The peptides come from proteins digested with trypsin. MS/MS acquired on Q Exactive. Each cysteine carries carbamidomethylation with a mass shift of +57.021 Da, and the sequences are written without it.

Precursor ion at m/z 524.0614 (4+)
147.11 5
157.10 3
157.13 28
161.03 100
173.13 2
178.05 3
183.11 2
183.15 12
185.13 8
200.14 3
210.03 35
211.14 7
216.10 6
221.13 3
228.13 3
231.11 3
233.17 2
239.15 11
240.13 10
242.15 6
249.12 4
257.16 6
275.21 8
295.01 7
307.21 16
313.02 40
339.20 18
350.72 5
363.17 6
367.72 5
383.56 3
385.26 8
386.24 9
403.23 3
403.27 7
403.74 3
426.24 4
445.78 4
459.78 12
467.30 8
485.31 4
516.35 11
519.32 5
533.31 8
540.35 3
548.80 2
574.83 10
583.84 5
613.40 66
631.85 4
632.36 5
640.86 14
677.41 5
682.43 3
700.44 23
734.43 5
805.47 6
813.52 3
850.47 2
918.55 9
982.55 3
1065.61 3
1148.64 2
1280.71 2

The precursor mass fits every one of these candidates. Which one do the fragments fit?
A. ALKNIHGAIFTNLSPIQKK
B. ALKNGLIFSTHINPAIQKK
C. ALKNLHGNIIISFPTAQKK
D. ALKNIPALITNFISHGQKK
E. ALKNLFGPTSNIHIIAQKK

Option: A; peptide: ALKNIHGAIFTNLSPIQKK.

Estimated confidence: confident, 99%
Peak identities:
mz,ion
147.11,y1
157.13,a2
183.15,internal PI-CO
185.13,b2
200.14,internal NI-CO
211.14,internal PI
216.10,internal TN
221.13,internal FT-CO
228.13,internal NI
231.11,internal FT-H2O
242.15,internal IQ
249.12,internal FT
257.16,internal QK
275.21,y2
307.21,y5^2
339.20,internal PIQ
350.72,y6^2
363.17,internal FTN
367.72,b7^2
385.26,y3-H2O
386.24,y3-NH3
403.27,y3
426.24,internal SPIQ
459.78,b9^2
467.30,internal PIQK
516.35,y4
533.31,b10^2
540.35,b5
574.83,b11-H2O^2
583.84,b11^2
613.40,y5
631.85,b12-H2O^2
632.36,b12-H2O^2+i
640.86,b12^2
677.41,b6
682.43,y6-H2O
700.44,y6
734.43,b7
805.47,b8
813.52,y7
918.55,b9
1065.61,b10
1280.71,b12